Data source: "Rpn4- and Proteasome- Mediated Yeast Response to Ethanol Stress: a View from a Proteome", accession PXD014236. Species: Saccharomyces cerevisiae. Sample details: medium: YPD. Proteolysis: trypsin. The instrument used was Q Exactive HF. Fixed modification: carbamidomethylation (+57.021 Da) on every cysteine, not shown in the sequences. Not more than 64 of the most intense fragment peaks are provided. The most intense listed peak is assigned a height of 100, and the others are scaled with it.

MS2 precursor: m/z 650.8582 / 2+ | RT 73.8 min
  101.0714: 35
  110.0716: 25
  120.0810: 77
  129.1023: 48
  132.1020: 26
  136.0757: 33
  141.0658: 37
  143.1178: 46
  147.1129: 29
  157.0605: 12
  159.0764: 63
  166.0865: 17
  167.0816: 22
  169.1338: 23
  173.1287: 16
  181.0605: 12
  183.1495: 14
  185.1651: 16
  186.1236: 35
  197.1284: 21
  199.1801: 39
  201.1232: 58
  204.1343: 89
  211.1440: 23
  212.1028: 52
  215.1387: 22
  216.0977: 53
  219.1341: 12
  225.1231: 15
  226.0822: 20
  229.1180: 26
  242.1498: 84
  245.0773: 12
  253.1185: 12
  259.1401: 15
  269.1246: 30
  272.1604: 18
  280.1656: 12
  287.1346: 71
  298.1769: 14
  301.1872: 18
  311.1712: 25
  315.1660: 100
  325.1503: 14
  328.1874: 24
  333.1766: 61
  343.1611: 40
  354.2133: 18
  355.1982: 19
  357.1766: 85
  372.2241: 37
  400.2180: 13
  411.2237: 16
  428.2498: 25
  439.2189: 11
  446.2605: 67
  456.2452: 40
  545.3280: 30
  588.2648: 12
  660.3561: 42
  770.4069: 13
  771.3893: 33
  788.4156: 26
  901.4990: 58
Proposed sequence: ASAGILQDVIEGK (firm)
Theoretical neutral mass: 1299.7034 Da
Precursor error: -1.2 ppm
From protein: CTP synthase 1 (URA7, P28274)
Organism: Saccharomyces cerevisiae
Labelled peaks:
101.0714: immonium Q
129.1023: y1-H2O
141.0658: b2-H2O
147.1129: y1
159.0764: b2
186.1236: y2-H2O
204.1343: y2
212.1028: b3-H2O
216.0977: SAG internal
242.1498: AGI internal
259.1401: a4
269.1246: b4-H2O
287.1346: b4
315.1660: y3-H2O
328.1874: DVI internal
333.1766: y3
343.1611: QDV internal
357.1766: LQD internal
372.2241: a5
400.2180: b5
428.2498: y4-H2O
446.2605: y4
456.2452: LQDV internal
545.3280: y5
660.3561: y6
770.4069: y7-H2O
771.3893: y7-NH3
788.4156: y7
901.4990: y8